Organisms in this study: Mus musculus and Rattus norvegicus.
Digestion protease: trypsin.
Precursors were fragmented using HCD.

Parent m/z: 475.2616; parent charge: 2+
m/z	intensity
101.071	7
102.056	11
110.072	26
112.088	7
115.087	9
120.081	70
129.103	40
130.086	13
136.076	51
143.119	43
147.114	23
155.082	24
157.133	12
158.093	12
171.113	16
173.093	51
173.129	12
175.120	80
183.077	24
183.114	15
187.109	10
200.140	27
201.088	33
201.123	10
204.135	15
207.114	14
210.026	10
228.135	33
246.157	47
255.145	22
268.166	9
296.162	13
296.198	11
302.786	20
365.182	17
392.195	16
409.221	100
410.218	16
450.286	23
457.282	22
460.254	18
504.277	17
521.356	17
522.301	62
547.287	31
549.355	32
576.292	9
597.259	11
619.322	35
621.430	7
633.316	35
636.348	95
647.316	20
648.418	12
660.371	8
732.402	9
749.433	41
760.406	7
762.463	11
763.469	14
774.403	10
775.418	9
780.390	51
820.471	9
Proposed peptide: EALNIYAR (99%)
Chemical formula: C42H68N12O13; Precursor error: +6.1 ppm; Explained intensity: 48%; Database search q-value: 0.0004; Observed mass: 948.509 Da; Stretches of unproven order: none
Ions assigned:
101.071	7	n/a
102.056	11	a1
110.072	26	n/a
112.088	7	Imm-R-NH3
115.087	9	n/a
120.081	70	n/a
129.103	40	n/a
130.086	13	n/a
136.076	51	Imm-Y
143.119	43	n/a
147.114	23	n/a
155.082	24	n/a
157.133	12	n/a
158.093	12	y1-NH3
171.113	16	n/a
173.093	51	a2
173.129	12	n/a
175.120	80	y1
183.077	24	b2-H2O
183.114	15	n/a
187.109	10	n/a
200.140	27	internal LN-CO
201.088	33	b2
201.123	10	n/a
204.135	15	n/a
207.114	14	n/a
210.026	10	n/a
228.135	33	internal LN
246.157	47	y2
255.145	22	n/a
268.166	9	n/a
296.162	13	b3-H2O
296.198	11	n/a
302.786	20	n/a
365.182	17	n/a
392.195	16	y3-NH3
409.221	100	y3
410.218	16	n/a
450.286	23	n/a
457.282	22	n/a
460.254	18	n/a
504.277	17	n/a
521.356	17	n/a
522.301	62	y4
547.287	31	n/a
549.355	32	n/a
576.292	9	n/a
597.259	11	n/a
619.322	35	y5-NH3
621.430	7	n/a
633.316	35	n/a
636.348	95	y5
647.316	20	n/a
648.418	12	n/a
660.371	8	n/a
732.402	9	y6-NH3
749.433	41	y6
760.406	7	n/a
762.463	11	n/a
763.469	14	n/a
774.403	10	n/a
775.418	9	n/a
780.390	51	n/a
820.471	9	y7